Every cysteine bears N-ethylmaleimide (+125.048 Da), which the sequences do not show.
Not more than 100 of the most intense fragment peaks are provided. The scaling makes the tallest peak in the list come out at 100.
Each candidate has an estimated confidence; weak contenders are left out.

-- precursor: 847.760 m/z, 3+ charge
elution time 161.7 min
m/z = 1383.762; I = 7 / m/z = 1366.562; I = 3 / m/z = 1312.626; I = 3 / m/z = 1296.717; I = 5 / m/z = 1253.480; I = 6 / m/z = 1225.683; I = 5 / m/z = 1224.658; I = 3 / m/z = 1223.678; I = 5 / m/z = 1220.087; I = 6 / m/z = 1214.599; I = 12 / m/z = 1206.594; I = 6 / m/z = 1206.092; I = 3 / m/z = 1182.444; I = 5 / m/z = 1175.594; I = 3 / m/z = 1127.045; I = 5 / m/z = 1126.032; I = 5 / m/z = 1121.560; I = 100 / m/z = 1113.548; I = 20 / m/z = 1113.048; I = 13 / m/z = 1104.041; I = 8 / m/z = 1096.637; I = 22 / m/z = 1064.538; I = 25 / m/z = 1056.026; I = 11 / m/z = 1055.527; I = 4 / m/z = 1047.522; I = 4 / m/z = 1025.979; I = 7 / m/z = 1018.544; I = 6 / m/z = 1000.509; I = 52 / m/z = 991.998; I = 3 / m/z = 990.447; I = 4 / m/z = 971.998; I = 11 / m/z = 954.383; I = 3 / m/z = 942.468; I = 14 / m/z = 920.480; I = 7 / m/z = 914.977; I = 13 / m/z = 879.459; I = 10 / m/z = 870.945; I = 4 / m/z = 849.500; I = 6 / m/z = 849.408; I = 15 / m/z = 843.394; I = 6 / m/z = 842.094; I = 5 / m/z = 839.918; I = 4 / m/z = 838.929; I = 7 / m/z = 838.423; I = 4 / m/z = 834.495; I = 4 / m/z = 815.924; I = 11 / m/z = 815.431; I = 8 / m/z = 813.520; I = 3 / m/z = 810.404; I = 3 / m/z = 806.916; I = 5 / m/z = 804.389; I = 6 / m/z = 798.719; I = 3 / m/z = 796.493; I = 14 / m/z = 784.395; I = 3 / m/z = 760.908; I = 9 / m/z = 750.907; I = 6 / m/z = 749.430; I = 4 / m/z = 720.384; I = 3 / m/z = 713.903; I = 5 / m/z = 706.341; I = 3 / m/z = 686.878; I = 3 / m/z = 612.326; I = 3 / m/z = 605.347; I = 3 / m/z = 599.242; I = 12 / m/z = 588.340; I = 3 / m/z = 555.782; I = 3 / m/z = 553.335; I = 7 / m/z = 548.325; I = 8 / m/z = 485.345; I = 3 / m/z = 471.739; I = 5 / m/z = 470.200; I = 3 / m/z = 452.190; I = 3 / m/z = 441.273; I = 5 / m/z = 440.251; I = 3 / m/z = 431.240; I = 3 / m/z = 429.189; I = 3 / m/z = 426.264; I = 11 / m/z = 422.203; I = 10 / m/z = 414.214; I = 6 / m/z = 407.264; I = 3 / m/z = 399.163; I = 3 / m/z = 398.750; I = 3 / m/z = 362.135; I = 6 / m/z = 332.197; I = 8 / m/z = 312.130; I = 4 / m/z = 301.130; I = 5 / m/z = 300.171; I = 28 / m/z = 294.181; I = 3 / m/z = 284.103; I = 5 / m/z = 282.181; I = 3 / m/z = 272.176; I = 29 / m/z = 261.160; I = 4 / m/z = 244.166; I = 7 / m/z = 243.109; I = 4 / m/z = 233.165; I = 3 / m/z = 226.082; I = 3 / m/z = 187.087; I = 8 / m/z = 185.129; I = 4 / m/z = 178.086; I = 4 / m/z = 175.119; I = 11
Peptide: IWNQGNAQEQYNPFPVNPLRR 0.99
Mods: none
Elemental formula: C114H169N35O32
Calculated mass: 2540.2673 Da
Matched intensity: 53%
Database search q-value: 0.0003
Protein's organism: Drosophila melanogaster
Measured neutral mass: 2540.258 Da
Order not fixed by the main ion series: P13-F14, P15-R20
Explained peaks:
y(1): 175.119
int NQ: 243.109
a(2): 272.176
b(2): 300.171
int WN: 301.130
b(3): 414.214
y(7)(2+): 426.264
int WNQ: 429.189
y(9)(2+): 548.325
y(10)(2+): 605.347
y(11)(2+): 686.878
y(12)(2+): 750.907
y(13)-NH3(2+): 806.916
y(13)(2+): 815.431
y(7)-NH3: 834.495
precursor-NH3(3+): 842.094
y(14)-NH3(2+): 870.945
y(14)(2+): 879.459
y(15)(2+): 914.977
y(16)(2+): 971.998
y(17)-NH3(2+): 991.998
y(17)(2+): 1000.509
y(18)-H2O(2+): 1055.527
y(18)-NH3(2+): 1056.026
y(18)(2+): 1064.538
y(19)-NH3(2+): 1113.048
y(19)-NH3(2+) iso1: 1113.548
y(19)(2+): 1121.560
y(20)-NH3(2+): 1206.092
y(20)-NH3(2+) iso1: 1206.594
y(20)(2+): 1214.599

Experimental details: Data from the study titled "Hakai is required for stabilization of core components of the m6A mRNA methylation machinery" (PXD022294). The sample comes from Drosophila melanogaster. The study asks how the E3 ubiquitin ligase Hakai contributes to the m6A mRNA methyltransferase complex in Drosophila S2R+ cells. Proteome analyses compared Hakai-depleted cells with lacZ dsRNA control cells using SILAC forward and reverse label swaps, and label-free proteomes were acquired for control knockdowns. Sample details: strain: S2R+; material: cells; genotype: control knockdown (lacZ dsRNA). For digestion, trypsin was used. Setup: Q Exactive Plus, HCD.